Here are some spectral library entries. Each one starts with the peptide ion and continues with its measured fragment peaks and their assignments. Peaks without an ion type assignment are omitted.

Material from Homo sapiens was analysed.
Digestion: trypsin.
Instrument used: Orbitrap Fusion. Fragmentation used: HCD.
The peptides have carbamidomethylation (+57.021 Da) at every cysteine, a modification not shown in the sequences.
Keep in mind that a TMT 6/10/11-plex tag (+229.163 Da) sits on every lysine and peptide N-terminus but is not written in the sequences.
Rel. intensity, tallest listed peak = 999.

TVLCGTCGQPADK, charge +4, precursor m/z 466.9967
430.285, 999 = b2; 491.301, 840 = y2; 376.275, 771 = y1; 543.369, 738 = b3; 133.043, 670 = immonium C(cam)
659.388, 581 = y4; 230.170, 469 = tag ion; 562.337, 442 = y3; 331.217, 316 = b1; 703.400, 262 = b4
402.290, 173 = a2; 330.197, 168 = y4++; 301.094, 148 = int(CGT-H2O); 218.059, 133 = int(CG); 346.119, 123 = int(CGQ)
319.107, 117 = int(CGT); 760.418, 109 = b5; 861.473, 79 = b6; 844.469, 70 = y6; 262.085, 67 = int(TC)
843.453, 64 = b6-H2O; 412.274, 63 = b2-H2O
Assignment confidence: firm